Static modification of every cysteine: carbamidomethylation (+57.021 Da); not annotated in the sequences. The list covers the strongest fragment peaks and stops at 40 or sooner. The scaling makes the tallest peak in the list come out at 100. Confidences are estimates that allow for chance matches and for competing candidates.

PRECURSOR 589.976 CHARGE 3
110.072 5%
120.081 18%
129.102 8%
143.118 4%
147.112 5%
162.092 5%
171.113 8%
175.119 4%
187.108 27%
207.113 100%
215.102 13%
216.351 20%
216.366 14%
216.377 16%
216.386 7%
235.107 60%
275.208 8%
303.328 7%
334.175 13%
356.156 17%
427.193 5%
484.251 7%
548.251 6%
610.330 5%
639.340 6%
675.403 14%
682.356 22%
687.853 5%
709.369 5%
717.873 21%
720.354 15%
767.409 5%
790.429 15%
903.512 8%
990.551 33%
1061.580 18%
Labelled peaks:
mz,ion
207.113,a2
235.107,b2
990.551,y9
682.356,y14++
717.873,y15++
1061.580,y10
120.081,immonium F
790.429,y7
675.403,y6
334.175,b3
171.113,int. VA
903.512,y8
129.102,y1-H2O
275.208,y2
147.112,y1
767.409,y16++
610.330,y12++
143.118,int. VA-CO
Match: SFVASGGTASLDSAIEKK
Confidence: near certain
Not ruled out: -
Mods: none
Formula: C76H126N20O28
Theoretical neutral mass: 1766.9050 Da
Bond coverage: 11 of 17

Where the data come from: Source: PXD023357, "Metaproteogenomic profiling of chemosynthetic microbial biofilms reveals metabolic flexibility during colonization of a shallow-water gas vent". Conditions of this sample: organism: microbial mat metagenome (Epsilon- and Gammaproteobacteria); material: filamentous microbial biofilm; setting: shallow-water marine gas vent, about 3 m depth; extract: total protein, Laemmli buffer and urea, in-gel trypsin digest; method: label-free nanoLC-MS/MS, C18, Q Exactive HF, data-dependent acquisition. Digestion enzyme: trypsin.